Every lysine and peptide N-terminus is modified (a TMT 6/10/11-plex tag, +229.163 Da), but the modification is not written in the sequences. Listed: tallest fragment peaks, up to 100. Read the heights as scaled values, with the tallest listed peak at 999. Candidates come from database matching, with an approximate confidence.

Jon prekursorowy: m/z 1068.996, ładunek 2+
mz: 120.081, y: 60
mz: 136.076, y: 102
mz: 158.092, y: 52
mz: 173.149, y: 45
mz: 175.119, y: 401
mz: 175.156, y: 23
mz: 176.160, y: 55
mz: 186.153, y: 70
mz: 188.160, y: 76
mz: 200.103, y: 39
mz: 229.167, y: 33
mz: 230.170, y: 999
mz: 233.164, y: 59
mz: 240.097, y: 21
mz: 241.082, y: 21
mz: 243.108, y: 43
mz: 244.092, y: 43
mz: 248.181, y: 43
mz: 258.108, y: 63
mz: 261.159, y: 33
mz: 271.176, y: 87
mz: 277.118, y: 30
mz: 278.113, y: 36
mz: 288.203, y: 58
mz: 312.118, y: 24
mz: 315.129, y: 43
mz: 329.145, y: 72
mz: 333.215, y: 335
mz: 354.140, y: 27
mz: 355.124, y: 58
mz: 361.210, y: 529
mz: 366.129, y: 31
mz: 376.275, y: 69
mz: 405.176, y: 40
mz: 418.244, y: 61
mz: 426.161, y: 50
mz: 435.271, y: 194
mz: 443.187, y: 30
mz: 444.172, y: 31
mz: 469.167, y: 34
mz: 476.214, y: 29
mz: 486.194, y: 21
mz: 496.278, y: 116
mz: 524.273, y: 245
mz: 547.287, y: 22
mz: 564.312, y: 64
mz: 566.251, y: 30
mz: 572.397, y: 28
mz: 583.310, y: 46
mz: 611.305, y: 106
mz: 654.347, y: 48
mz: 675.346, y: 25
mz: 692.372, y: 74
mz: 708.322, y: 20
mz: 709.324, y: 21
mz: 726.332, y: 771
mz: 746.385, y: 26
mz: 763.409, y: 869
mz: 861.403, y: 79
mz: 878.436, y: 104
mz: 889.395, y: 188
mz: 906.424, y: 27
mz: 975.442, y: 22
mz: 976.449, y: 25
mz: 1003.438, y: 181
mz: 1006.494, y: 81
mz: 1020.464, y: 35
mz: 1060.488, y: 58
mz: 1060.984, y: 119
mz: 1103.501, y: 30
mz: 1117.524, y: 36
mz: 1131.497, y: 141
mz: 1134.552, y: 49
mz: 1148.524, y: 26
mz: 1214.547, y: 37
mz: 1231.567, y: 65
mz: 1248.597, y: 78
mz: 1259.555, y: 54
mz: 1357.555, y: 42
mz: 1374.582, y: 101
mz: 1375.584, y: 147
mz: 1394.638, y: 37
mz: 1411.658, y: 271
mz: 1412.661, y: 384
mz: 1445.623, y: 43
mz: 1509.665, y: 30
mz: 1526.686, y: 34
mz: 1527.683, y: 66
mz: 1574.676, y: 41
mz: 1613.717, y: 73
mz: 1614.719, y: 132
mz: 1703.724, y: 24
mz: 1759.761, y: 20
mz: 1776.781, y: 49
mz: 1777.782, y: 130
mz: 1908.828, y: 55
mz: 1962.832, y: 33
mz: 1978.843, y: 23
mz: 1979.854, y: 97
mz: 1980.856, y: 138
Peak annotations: {"175.119": "y_1", "288.203": "y_2", "435.271": "y_3", "564.312": "y_4", "692.372": "y_5", "763.409": "y_6", "878.436": "y_7", "1006.494": "y_8", "1134.552": "y_9", "1248.597": "y_10", "1411.658": "y_11", "1526.686": "y_12", "1613.717": "y_13", "1776.781": "y_14", "361.210": "b_1", "524.273": "b_2", "611.305": "b_3", "726.332": "b_4", "889.395": "b_5", "1003.438": "b_6", "1131.497": "b_7", "1259.555": "b_8", "1374.582": "b_9", "1445.623": "b_10", "158.092": "y_1-NH3", "271.176": "y_2-NH3", "418.244": "y_3-NH3", "547.287": "y_4-NH3", "675.346": "y_5-NH3", "746.385": "y_6-NH3", "861.403": "y_7-NH3", "1117.524": "y_9-NH3", "1231.567": "y_10-NH3", "1394.638": "y_11-NH3", "1509.665": "y_12-NH3", "1759.761": "y_14-NH3", "708.322": "b_4-H2O", "1357.555": "b_9-NH3", "333.215": "a_1", "496.278": "a_2", "583.310": "a_3", "975.442": "a_6", "1103.501": "a_7", "1060.488": "parent-NH3++", "200.103": "int AQ", "233.164": "int FL-CO", "240.097": "int QE-H2O", "243.108": "int NQ", "244.092": "int QD", "258.108": "int QE", "261.159": "int FL", "277.118": "int EF", "278.113": "int YN", "315.129": "int QDA", "329.145": "int AQE", "366.129": "int YSD", "405.176": "int QEF", "443.187": "int QQDA", "444.172": "int DAQE", "476.214": "int AQEF", "486.194": "int NQQD", "120.081": "F immonium", "136.076": "Y immonium", "230.170": "tag ion", "976.449": "a_6 iso1", "1060.984": "parent-NH3++ iso1", "1375.584": "b_9 iso1", "1412.661": "y_11 iso1", "1614.719": "y_13 iso1"}
Peptide matches: {"MYSDYNQQDAQEFLR": "almost certain"}
Modifications: only the fixed ones; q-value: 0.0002; Taxon: Drosophila melanogaster

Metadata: This sample is of Drosophila melanogaster origin. Conditions of this sample: run type: fraction series; strain: w1118; material: thorax (skeletal muscle), male; mixed conditions: age 1 week and 8 weeks; fraction: 12. Protein digestion was performed with trypsin. Instrument: Orbitrap Fusion (fragmentation by HCD).